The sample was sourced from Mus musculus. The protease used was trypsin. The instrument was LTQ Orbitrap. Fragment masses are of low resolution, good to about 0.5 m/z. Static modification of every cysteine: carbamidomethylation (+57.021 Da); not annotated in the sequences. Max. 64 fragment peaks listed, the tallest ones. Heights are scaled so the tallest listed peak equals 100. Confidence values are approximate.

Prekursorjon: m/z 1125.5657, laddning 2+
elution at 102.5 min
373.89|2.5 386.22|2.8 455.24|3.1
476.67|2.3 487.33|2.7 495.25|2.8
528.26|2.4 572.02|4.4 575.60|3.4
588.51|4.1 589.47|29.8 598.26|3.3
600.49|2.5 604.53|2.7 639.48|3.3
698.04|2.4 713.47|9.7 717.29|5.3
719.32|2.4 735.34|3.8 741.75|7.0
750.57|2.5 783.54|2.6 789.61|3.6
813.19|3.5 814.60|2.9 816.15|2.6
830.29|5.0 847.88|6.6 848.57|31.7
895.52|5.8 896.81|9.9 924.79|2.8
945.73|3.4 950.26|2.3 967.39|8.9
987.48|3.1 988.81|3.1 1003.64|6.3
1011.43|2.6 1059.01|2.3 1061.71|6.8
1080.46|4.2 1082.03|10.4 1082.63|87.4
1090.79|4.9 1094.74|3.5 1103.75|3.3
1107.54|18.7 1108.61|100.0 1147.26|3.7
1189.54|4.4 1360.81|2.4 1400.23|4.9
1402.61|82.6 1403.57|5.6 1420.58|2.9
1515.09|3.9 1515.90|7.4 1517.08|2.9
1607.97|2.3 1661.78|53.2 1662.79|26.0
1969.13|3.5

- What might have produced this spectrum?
  EDPFVFIPEDDPLFPPIEK(+6.02) (prob. 99%)

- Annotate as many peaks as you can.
  589.47 is y5 | 1061.71 is y9 | 1402.61 is y12 | 1515.90 is y13 | 1003.64 is y17++ | 588.51 is b5 | 735.34 is b6 | 848.57 is b7 | 1189.54 is b10 | 1661.78 is b14 | 1969.13 is b17 | 717.29 is b6-H2O | 1403.57 is y12 13C | 1517.08 is y13 13C

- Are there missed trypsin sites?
  No missed sites.

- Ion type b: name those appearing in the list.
  b5, b6, b7, b10, b14 and b17.

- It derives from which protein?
  RNA cytosine C(5)-methyltransferase NSUN2 (Nsun2, Q1HFZ0), residues 516 to 534.

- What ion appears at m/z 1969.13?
  At m/z 1969.13 the ion is b17, which denotes the first 17 residues (EDPFVFIPEDDPLFPPI), charge 1+.